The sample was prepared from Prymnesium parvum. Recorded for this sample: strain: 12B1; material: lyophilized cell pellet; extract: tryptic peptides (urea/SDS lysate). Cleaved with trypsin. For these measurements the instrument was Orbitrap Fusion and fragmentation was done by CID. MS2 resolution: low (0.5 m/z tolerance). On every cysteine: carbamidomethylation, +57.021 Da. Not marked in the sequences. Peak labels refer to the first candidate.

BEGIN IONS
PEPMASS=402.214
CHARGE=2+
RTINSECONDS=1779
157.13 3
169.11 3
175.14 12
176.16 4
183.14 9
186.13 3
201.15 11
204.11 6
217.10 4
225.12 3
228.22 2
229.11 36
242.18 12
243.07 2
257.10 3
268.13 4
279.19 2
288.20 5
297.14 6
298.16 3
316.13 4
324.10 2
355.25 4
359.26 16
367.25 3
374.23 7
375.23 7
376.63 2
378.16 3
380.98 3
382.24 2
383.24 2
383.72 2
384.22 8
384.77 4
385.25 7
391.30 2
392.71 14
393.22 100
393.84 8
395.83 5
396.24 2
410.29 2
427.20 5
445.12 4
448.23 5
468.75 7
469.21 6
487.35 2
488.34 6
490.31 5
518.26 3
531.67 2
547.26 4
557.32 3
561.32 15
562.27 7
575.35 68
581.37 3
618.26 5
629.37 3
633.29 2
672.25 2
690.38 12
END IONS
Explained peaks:
- 393.22: p-H2O²⁺
- 575.35: y5
- 229.11: b2
- 359.26: y3
- 690.38: y6
- 175.14: y1
- 201.15: a2
- 488.34: y4
- 427.20: b4-H2O
- 445.12: b4
- 316.13: b3
- 557.32: y5-H2O
- 157.13: y1-H2O
- 629.37: b6
Proposed sequence: LDSEALR
Posterior probability: 98%
Chemical formula: C33H58N10O13; Calculated monoisotopic mass: 802.4185 Da; Intensity explained: 56%; Cleavages seen: 5 of 6; Measured neutral mass: 802.413 Da